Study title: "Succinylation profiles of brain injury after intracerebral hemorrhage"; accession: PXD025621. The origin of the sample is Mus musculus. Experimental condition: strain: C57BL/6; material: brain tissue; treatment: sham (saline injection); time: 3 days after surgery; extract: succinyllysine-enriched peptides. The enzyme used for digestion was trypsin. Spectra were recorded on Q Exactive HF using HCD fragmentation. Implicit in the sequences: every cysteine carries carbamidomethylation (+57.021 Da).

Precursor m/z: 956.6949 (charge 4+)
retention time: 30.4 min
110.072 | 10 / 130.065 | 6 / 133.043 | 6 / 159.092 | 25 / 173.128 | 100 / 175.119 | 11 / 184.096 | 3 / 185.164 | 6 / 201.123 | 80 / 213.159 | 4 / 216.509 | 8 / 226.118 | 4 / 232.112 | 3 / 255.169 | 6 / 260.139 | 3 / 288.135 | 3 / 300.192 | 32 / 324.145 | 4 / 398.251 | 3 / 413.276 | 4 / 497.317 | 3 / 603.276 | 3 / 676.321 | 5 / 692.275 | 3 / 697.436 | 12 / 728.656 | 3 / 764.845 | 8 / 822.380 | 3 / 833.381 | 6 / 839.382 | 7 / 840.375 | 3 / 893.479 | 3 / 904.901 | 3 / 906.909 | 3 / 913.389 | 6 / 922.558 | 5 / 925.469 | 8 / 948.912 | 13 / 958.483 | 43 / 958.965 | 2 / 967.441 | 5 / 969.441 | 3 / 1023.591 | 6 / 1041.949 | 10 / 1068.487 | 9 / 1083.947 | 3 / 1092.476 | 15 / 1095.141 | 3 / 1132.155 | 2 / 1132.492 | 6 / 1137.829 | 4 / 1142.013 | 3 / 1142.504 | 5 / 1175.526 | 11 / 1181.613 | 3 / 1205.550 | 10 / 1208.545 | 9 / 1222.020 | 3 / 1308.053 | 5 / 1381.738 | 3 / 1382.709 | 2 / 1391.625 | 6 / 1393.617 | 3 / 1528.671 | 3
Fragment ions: 175.119 is y1 +R; 676.321 is y5; 839.382 is y6 +Y; 967.441 is y7 +Q; 1068.487 is y8 +T; 1205.550 is y9 +H; 603.276 is y9²⁺; 1391.625 is y10 +W; 1528.671 is y11 +H; 764.845 is y11²⁺; 833.381 is y12²⁺ +H; 913.389 is y13²⁺ +C; 948.912 is y14²⁺ +A; 1041.949 is y15²⁺ +W; 1092.476 is y16²⁺ +T; 728.656 is y16³⁺; 1142.013 is y17²⁺ +V; 1222.020 is y18²⁺ +C; 1308.053 is y20²⁺ +GD; 1095.141 is y25³⁺; 1137.829 is y26³⁺ +Q; 1175.526 is y27³⁺ +L; 1208.545 is y28³⁺ +V; 201.123 is b2 +SL; 300.192 is b3 +V; 413.276 is b4 +L; 697.436 is b6 +QR; 922.558 is b8 +PQ; 1023.591 is b9 +T; 1381.738 is b12 +WGD; 1083.947 is y16-NH3²⁺; 173.128 is a2; 185.164 is internal LV-CO; 213.159 is internal LV; 226.118 is internal PQ; 260.139 is internal TW-CO; 288.135 is internal TW; 324.145 is internal HW; 398.251 is internal LQR; 497.317 is internal VLQR; 110.072 is immonium H; 133.043 is immonium C(cam); 159.092 is immonium W; 1142.504 is y17²⁺ iso1
Peptide call: SLVLQRPQTWGDCVTWACHHWHTQYCNNIR
Certainty: 99%
Modified residues: only the fixed ones
Calculated mass: 3822.7467 Da
Mass error: +1.0 ppm
Cleavages seen: 23 of 29
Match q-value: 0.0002
Source protein: Ubiquitin-like modifier-activating enzyme 1 (Uba1, Q02053)
Residues: 694-723
Protein's organism: Mus musculus
Precursor neutral mass: 3822.750 Da